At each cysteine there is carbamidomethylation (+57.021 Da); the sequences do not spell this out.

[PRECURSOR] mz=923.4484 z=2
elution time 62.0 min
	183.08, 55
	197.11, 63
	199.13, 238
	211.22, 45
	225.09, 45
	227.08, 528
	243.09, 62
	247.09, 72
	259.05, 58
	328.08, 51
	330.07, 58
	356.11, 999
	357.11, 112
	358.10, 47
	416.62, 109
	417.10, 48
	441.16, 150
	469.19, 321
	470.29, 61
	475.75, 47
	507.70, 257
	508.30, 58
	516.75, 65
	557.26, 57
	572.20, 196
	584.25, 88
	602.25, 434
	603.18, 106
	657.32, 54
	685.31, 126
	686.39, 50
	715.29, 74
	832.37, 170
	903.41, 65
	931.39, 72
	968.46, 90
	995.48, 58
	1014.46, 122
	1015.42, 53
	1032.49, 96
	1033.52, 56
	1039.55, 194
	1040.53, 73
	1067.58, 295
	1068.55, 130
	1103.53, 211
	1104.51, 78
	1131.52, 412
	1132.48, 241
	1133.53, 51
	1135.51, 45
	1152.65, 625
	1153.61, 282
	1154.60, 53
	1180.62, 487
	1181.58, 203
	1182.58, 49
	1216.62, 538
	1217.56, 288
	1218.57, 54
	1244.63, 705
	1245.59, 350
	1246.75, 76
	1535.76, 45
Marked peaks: 247.09: y2 +ID, 602.25: y5 +PEE, 715.29: y6 +I, 328.08: b3 +RGN, 572.20: b5 +ED, 685.31: b6 +I, 832.37: b7 +M(+15.99), 931.39: b8 +V, 1032.49: b9 +T, 516.75: b9(2+), 1131.52: b10 +V, 1244.63: b11 +I, 584.25: y5-18, 197.11: b2-17, 657.32: a6, 903.41: a8, 1103.53: a10, 1216.62: a11, 1014.46: y9 or b9-18, 603.18: y5 iso1, 686.39: b6 iso1, 1033.52: b9 iso1, 1132.48: b10 iso1, 1245.59: b11 iso1
Top candidate: RGNEDIM(+15.99)VTVIPEEID
Conf.: 0.99
PTMs: oxidation on M7; Mass error: -0.2 ppm; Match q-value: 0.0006

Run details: Proteolysis: trypsin. Which fragmentation method? HCD. Fragment m/z values are accurate only to about 0.5.